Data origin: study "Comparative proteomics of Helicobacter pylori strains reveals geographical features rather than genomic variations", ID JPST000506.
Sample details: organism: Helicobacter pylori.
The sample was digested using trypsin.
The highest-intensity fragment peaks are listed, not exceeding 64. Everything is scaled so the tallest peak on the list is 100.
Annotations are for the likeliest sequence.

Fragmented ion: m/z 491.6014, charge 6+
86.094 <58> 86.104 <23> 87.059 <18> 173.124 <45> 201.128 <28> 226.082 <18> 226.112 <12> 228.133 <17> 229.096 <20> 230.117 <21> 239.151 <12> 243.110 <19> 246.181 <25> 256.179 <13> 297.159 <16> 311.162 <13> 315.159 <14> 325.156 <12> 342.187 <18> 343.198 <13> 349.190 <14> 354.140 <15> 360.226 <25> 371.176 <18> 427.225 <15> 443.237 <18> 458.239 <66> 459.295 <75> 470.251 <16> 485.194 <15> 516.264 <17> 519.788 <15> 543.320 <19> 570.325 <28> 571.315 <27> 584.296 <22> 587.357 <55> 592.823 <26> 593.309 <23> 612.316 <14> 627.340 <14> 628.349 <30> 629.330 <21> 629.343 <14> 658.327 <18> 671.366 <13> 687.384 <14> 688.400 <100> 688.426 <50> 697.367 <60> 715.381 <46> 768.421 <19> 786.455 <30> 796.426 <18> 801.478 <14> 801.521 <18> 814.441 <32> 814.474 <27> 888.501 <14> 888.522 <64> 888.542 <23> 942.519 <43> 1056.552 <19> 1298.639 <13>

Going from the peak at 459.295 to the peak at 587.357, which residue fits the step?
They sit 128.062 apart, and that matches glutamine (Q) (residue mass 128.059).

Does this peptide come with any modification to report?
Modifications to report: none.

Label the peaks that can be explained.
{"y6": 688.400, "y4": 459.295, "b4": 458.239, "y8": 888.522, "b7-18": 697.367, "Imm-L/I": 86.094, "y5": 587.357, "b7": 715.381, "b9": 942.519, "b8": 814.441, "b6": 628.349, "a8": 786.455, "y5-17": 570.325, "b5": 571.315, "y3": 360.226, "y2": 246.181, "b11-17^2+": 584.296, "int. TQ": 230.117, "int. NN": 229.096, "int. QN": 243.110, "b10": 1056.552, "b12^2+": 658.327, "b8-18": 796.426, "a7": 687.384, "b7-18^2+": 349.190, "y7": 801.478, "b2": 256.179, "y3-17": 343.198, "y6-17": 671.366, "b12-17": 1298.639, "b2-17": 239.151}

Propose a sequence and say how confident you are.
VRSDLGSVQNQMISTVNNISITQVNVK 99%

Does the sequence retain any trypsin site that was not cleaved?
The number of missed sites is 1: after R2.

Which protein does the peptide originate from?
Flagellin A (flaA, P0A0S1, Helicobacter pylori), residues 437 to 463.

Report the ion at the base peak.
m/z 688.400 is y6: the last 6 residues (TQVNVK), charge 1+.

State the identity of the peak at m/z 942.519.
Peak at m/z 942.519, assigned b9: the first 9 residues (VRSDLGSVQ), charge 1+.